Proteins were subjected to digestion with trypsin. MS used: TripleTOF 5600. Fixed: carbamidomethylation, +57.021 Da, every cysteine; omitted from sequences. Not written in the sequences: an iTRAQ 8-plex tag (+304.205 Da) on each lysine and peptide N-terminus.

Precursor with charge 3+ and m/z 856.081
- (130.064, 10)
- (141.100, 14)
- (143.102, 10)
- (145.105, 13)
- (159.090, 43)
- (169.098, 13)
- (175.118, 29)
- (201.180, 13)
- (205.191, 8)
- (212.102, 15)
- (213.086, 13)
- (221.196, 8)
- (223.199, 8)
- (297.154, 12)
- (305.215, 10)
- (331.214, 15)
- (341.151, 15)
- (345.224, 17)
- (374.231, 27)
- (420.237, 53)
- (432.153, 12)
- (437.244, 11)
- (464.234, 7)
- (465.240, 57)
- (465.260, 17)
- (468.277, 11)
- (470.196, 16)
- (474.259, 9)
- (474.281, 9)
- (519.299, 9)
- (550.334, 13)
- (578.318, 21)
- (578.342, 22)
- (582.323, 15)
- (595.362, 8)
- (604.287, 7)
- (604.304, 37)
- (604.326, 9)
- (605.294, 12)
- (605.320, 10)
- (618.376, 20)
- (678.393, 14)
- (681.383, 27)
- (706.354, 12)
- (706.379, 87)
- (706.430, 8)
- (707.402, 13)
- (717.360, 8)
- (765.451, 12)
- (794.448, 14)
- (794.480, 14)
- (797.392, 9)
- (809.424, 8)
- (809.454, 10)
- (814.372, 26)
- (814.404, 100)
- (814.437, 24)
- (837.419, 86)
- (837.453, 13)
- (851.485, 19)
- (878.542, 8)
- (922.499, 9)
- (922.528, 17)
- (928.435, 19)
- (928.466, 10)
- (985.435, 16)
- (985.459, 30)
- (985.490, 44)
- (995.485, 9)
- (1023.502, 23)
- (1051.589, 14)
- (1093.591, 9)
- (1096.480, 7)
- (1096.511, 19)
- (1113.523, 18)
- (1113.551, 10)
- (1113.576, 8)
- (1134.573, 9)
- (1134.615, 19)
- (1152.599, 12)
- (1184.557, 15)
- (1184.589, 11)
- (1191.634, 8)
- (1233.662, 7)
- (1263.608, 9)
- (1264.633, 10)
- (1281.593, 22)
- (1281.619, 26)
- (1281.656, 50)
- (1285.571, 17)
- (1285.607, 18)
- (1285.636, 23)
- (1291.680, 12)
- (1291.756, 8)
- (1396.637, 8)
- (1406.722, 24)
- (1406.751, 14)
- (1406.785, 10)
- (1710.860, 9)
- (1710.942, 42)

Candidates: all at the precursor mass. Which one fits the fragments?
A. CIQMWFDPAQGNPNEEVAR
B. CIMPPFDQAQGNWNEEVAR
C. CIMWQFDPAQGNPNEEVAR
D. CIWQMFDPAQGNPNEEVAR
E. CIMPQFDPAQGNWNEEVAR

(A)

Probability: 99%
Marked peaks: imm(W) (159.090), y1 (175.118), internal-PAQ (297.154), y3 (345.224), a1 (437.244), b1 (465.240), y4 (474.259), a2 (550.334), b2 (578.318), a3 (678.393), b3 (706.379), y6 (717.360), y7-NH3 (797.392), a4 (809.424), y7 (814.404), b4 (837.419), y8 (928.435), y9 (985.459), b5 (1023.502), y10-NH3 (1096.511), y10 (1113.523), y11 (1184.557), y12-H2O (1263.608), y12 (1281.619), b7 (1285.607), y13 (1396.637)